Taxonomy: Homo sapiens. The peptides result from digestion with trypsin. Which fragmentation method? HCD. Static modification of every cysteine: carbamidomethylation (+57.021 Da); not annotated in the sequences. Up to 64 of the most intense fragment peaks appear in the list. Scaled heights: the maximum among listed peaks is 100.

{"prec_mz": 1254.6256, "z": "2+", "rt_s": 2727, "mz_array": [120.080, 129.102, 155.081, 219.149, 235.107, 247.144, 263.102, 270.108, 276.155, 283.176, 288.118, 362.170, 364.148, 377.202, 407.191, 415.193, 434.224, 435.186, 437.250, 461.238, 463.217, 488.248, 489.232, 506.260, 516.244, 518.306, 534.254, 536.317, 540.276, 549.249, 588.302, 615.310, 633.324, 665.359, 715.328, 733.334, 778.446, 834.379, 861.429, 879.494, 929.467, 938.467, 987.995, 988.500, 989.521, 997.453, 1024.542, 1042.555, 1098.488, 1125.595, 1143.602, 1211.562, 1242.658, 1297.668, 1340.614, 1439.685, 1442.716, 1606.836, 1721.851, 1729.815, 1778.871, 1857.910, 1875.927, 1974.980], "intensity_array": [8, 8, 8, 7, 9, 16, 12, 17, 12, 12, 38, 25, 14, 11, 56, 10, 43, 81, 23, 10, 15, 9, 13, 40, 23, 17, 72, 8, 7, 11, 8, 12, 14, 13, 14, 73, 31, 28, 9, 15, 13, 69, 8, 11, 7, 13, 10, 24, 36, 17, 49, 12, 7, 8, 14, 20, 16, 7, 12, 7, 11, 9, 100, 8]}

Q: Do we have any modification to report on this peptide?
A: Yes, report deamidation on Q23.

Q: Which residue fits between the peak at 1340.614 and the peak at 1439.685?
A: A gap of 99.071 fits valine (V), residue mass 99.068.

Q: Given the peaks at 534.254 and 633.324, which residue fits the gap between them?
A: Observed 99.070, residue mass 99.068, matched to valine (V).

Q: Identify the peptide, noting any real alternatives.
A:
  ATDFVVPGPGKVEITYTPSDGTQ(deam)K [99%]

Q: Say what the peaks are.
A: y18+ = 1875.927; b4+ = 435.186; y7+ = 733.334; b5+ = 534.254; y18++ = 938.467; a4+ = 407.191; y4+ = 434.224; a5+ = 506.260; b3+ = 288.118; y10+ = 1098.488; y8+ = 834.379; internal-DFV = 362.170; internal-PGPGK = 437.250; b5-H2O+ = 516.244; y13+ = 1439.685; b3-H2O+ = 270.108; internal-FV = 247.144; internal-TDFV = 463.217; b6+ = 633.324; y12+ = 1340.614; y7-H2O+ = 715.328; internal-TDF = 364.148; y18-H2O++ = 929.467; y9+ = 997.453; internal-PGK = 283.176; y16+ = 1721.851; internal-DF = 263.102; y2+ = 276.155; b6-H2O+ = 615.310; y17+ = 1778.871; y3+ = 377.202; y19++ 13C = 988.500; y5+ = 549.249; internal-DFVV = 461.238; y16++ = 861.429; y18-H2O+ = 1857.910; internal-DF-CO = 235.107; y19++ = 987.995; imm. F = 120.080; internal-PGPGKV = 536.317; y1-H2O+ = 129.102; y19+ = 1974.980; b2-H2O+ = 155.081; b13+ = 1297.668; internal-FV-CO = 219.149

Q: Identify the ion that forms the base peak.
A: m/z 1875.927: y18+, the last 18 residues (PGPGKVEITYTPSDGTQK), charge 1+.